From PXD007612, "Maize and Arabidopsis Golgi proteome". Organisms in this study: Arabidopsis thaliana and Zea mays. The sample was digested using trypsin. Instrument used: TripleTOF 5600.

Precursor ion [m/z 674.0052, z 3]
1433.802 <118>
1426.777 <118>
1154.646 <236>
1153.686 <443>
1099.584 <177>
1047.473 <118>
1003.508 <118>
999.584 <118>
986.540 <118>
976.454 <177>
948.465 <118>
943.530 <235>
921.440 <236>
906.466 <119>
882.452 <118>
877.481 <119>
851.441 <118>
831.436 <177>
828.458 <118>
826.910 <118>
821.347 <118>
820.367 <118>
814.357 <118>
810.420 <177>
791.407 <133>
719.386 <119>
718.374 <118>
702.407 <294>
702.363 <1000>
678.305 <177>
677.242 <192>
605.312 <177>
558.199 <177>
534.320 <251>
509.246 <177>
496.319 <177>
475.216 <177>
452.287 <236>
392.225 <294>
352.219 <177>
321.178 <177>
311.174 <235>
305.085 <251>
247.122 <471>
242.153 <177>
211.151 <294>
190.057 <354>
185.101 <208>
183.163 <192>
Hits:
* [+42.0106]-M[+15.9949]DSTTTTAPLLQPAAAASSK (confidence 90%)
Formula: C84H142N22O33S; Monoisotopic mass: 2018.9830 Da; Error: +5.3 ppm; Matched intensity: 37%; Bonds covered: 9 of 19; Observed mass: 2018.994 Da; Residues the ladder does not order: S3-T5, T6-A8, P9-L10, L11-Q12, S18-K20
Ion assignments:
1433.802 <118> <none>
1426.777 <118> <y15>
1154.646 <236> <none>
1153.686 <443> <y12>
1099.584 <177> <none>
1047.473 <118> <none>
1003.508 <118> <none>
999.584 <118> <none>
986.540 <118> <none>
976.454 <177> <none>
948.465 <118> <none>
943.530 <235> <y10>
921.440 <236> <none>
906.466 <119> <none>
882.452 <118> <none>
877.481 <119> <none>
851.441 <118> <none>
831.436 <177> <none>
828.458 <118> <none>
826.910 <118> <none>
821.347 <118> <none>
820.367 <118> <none>
814.357 <118> <none>
810.420 <177> <none>
791.407 <133> <none>
719.386 <119> <none>
718.374 <118> <none>
702.407 <294> <none>
702.363 <1000> <y8>
678.305 <177> <none>
677.242 <192> <b6-H2O>
605.312 <177> <y7>
558.199 <177> <none>
534.320 <251> <none>
509.246 <177> <none>
496.319 <177> <none>
475.216 <177> <none>
452.287 <236> <int(PLLQ)>
392.225 <294> <y4>
352.219 <177> <none>
321.178 <177> <y3>
311.174 <235> <int(PAAA)>
305.085 <251> <b2>
247.122 <471> <none>
242.153 <177> <none>
211.151 <294> <none>
190.057 <354> <b1>
185.101 <208> <none>
183.163 <192> <none>